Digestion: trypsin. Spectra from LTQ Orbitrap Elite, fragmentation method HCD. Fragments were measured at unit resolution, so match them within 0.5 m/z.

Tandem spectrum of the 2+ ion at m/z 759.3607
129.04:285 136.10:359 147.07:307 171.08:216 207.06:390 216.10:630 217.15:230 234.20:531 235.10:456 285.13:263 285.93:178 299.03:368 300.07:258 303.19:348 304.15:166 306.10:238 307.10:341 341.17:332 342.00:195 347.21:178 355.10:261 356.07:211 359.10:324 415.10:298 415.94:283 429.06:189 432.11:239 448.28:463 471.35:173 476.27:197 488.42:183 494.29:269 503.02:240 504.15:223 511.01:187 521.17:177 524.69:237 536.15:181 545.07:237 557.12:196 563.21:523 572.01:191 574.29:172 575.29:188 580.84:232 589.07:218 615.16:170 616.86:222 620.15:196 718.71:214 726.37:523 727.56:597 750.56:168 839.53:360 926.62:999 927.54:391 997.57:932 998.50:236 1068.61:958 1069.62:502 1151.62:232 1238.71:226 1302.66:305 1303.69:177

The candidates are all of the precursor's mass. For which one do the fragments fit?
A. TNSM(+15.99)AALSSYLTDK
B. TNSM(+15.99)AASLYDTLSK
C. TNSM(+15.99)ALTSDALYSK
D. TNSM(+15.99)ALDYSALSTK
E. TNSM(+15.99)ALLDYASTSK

TNSM(+15.99)AASLYDTLSK, choice B.

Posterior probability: 99%
Labelled peaks: 147.07 -> y1; 234.20 -> y2; 347.21 -> y3; 448.28 -> y4; 563.21 -> y5; 726.37 -> y6; 839.53 -> y7; 926.62 -> y8; 997.57 -> y9; 1068.61 -> y10; 1302.66 -> y12; 216.10 -> b2; 303.19 -> b3; 521.17 -> b5; 129.04 -> y1-H2O; 285.13 -> b3-H2O; 432.11 -> b4-H2O; 574.29 -> b6-H2O; 575.29 -> b6-NH3; 750.56 -> prec-H2O 2+; 136.10 -> immonium Y; 927.54 -> y8 M+1; 998.50 -> y9 M+1; 1069.62 -> y10 M+1; 1303.69 -> y12 M+1